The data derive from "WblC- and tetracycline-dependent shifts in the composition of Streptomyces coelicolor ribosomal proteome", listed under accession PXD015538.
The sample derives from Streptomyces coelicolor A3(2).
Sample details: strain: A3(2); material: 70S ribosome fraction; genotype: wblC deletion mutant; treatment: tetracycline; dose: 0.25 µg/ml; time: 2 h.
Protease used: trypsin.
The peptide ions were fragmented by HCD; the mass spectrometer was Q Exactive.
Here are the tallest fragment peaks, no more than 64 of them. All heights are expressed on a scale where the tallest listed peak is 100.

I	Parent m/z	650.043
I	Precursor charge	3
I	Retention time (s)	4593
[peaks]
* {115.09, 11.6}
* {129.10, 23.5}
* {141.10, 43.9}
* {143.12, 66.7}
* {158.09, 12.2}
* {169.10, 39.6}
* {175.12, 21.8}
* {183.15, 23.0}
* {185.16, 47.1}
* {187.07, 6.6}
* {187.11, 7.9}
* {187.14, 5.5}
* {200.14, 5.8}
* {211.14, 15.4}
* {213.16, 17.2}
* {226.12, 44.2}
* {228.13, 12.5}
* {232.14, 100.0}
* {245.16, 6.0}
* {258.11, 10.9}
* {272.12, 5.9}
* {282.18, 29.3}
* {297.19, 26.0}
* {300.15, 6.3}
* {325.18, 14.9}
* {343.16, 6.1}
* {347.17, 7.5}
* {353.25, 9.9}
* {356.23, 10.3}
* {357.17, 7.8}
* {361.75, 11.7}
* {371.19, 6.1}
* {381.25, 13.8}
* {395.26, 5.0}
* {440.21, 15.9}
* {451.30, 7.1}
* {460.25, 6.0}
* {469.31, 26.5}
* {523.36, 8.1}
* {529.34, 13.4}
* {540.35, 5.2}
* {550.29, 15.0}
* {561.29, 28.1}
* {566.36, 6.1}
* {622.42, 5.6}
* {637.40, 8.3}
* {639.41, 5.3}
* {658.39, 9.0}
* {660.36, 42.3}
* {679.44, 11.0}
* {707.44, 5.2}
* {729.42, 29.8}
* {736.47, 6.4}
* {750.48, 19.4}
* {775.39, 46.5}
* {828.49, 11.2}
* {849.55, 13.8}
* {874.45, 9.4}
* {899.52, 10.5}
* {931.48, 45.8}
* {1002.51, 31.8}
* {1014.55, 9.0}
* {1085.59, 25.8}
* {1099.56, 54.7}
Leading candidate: (+57.02)-IGKLPIAVPAGVDVTIDGR - 70%
Precursor neutral mass: 1947.107 Da
Peaks accounted for:
141.10  PA-CO internal
143.12  a1
158.09  y1-NH3
169.10  PA internal
175.12  y1
183.15  LP-CO internal
200.14  a2
211.14  LP internal
226.12  PAG internal
228.13  b2
232.14  y2
272.12  GVD internal
282.18  PIA internal
325.18  VPAG internal
343.16  AGVD internal
347.17  y3
356.23  b3
371.19  GVDV internal
381.25  PIAV internal
395.26  LPIA internal
440.21  PAGVD internal
451.30  b4-H2O
460.25  y4
469.31  b4
550.29  y11 2+
561.29  y5
566.36  b5
660.36  y6
679.44  b6
750.48  b7
775.39  y7
849.55  b8
874.45  y8
931.48  y9
1002.51  y10
1099.56  y11